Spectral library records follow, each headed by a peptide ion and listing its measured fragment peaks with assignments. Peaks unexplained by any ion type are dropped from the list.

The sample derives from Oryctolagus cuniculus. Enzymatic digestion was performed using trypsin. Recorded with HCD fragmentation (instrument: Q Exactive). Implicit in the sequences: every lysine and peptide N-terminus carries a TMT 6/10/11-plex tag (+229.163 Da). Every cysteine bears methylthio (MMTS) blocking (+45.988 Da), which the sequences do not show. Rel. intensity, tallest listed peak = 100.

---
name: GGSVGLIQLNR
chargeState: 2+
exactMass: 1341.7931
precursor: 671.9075
peaks:
  101.071: 27  # immonium Q
  112.087: 19  # immonium R-NH3
  158.092: 13  # y1-NH3
  175.119: 61  # y1
  230.170: 59  # tag ion
  242.149: 16  # internal-IQ
  259.196: 19  # a1
  272.135: 35  # y2-NH3
  287.191: 14  # b1
  289.162: 14  # y2
  403.250: 12  # a3
  431.245: 26  # b3
  587.335: 71  # b5
  700.418: 100  # b6
  813.502: 57  # b7
  941.564: 19  # b8
Conf.: confident, 99%

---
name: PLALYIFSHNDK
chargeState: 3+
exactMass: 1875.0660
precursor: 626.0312
peaks:
  110.072: 100  # immonium H
  120.081: 54  # immonium F
  136.076: 89  # immonium Y
  225.098: 9  # internal-SH
  230.170: 47  # tag ion
  371.705: 14  # y4++
  376.274: 34  # y1
  440.307: 11  # b2
  491.302: 29  # y2
  511.343: 34  # b3
  605.347: 47  # y3
  624.429: 62  # b4
  742.404: 16  # y4
  787.491: 21  # b5
  829.437: 15  # y5
  900.572: 24  # b6
  976.508: 18  # y6
Conf.: confident, 99%

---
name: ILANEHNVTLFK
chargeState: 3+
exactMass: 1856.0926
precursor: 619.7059
peaks:
  102.055: 7  # immonium E
  110.071: 100  # immonium H
  120.081: 2  # immonium F
  230.170: 24  # tag ion
  343.253: 8  # b1
  376.275: 14  # y1
  454.263: 15  # b6++
  456.337: 8  # b2
  502.771: 3  # b7-NH3++
  511.284: 11  # b7++
  523.343: 14  # y2
  527.374: 10  # b3
  636.430: 6  # y3
  641.416: 13  # b4
  737.474: 14  # y4
  742.466: 4  # a5
  770.460: 22  # b5
  836.539: 6  # y5
Conf.: confident, 99%

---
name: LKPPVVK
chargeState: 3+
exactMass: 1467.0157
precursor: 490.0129
peaks:
  230.170: 100  # tag ion
  294.182: 3  # internal-PPV
  315.259: 8  # a1
  343.254: 18  # b1
  350.759: 29  # b2++
  376.275: 38  # y1
  384.761: 4  # y5++
  393.248: 5  # internal-PPVV
  475.343: 20  # y2
  497.347: 10  # b5++
  563.390: 17  # y6++
  574.411: 6  # y3
  671.463: 20  # y4
  768.518: 35  # y5
Conf.: confident, 99%

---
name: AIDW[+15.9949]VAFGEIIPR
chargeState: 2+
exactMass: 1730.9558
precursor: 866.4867
peaks:
  112.087: 11  # immonium R-NH3
  120.081: 31  # immonium F
  175.119: 33  # y1
  230.170: 96  # tag ion
  255.145: 56  # y2-NH3
  272.172: 63  # y2
  273.212: 30  # a1
  301.207: 100  # b1
  368.229: 12  # y3-NH3
  385.255: 15  # y3
  386.295: 26  # a2
  414.291: 18  # b2
  498.339: 26  # y4
  529.318: 75  # b3
  731.392: 18  # b4
  802.460: 15  # a5
  830.461: 28  # b5
  901.494: 46  # b6
  1048.570: 21  # b7
  1105.592: 13  # b8
  1203.648: 65  # y10
  1234.620: 36  # b9
  1318.670: 30  # y11
Conf.: probable, 90%